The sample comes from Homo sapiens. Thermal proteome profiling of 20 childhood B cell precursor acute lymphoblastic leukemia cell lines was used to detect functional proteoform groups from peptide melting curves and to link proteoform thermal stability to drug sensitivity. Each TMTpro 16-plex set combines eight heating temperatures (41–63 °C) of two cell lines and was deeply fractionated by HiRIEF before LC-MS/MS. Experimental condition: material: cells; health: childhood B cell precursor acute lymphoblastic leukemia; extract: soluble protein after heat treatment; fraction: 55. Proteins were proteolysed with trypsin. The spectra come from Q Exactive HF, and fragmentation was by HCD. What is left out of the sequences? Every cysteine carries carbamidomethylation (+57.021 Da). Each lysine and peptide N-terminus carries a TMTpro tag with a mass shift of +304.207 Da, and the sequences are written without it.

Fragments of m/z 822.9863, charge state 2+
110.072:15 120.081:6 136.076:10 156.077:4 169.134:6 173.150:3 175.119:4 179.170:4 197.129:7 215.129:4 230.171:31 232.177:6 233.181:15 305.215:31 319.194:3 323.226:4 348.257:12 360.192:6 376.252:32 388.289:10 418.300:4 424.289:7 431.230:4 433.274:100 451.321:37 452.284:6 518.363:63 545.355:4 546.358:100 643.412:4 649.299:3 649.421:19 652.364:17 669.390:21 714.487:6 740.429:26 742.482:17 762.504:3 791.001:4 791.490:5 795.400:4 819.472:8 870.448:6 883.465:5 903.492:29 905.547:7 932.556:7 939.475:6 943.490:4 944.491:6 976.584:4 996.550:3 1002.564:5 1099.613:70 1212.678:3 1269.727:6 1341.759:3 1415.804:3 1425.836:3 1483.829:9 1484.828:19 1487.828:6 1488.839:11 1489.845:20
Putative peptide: AGIPVYAW(+31.99)K - 90%
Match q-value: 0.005
Protein: Adenosylhomocysteinase (AHCY, P23526)
Protein positions: 95-103
Measured neutral mass: 1643.958 Da
Residues the ladder does not order: none
Labelled peaks:
imm(Y): 136.076
internal PV-CO: 169.134
internal PV: 197.129
tag ion: 305.215
a1: 348.257
internal PVY: 360.192
b1: 376.252
internal PVYA: 431.230
b2: 433.274
y1: 451.321
a3: 518.363
b3: 546.358
b4: 643.412
internal PVYAW(+31.99): 649.299
y2-NH3: 652.364
y2: 669.390
a5: 714.487
y3: 740.429
b5: 742.482
y4: 903.492
b6: 905.547
b7: 976.584
y5: 1002.564
y6: 1099.613
y8: 1269.727